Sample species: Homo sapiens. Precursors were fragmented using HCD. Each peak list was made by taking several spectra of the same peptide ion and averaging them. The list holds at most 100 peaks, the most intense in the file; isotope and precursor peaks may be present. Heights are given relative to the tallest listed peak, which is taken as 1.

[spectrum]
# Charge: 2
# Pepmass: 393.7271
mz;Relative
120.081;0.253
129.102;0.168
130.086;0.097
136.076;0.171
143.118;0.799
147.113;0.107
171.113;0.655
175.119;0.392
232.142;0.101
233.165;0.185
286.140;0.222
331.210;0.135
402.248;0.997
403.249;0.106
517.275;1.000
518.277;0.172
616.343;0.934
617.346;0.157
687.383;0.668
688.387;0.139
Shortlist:
  VAVDAVGR (99%)
Mods: none | Molecular formula: C33H59N11O11 | Monoisotopic mass: 785.4396 Da | Bonds covered: 7 of 7 | Protein match: Desmocollin-1 (DSC1, Q08554) | Species: Homo sapiens | Residues whose order the peaks leave open: none
Peak annotations:
517.275: y(5)+
402.248: y(4)+
616.343: y(6)+
143.118: a(2)+
687.383: y(7)+
171.113: b(2)+
175.119: y(1)+
286.140: int AVD
518.277: y(5)+ M+1
617.346: y(6)+ M+1
688.387: y(7)+ M+1
331.210: y(3)+
403.249: y(4)+ M+1
232.142: y(2)+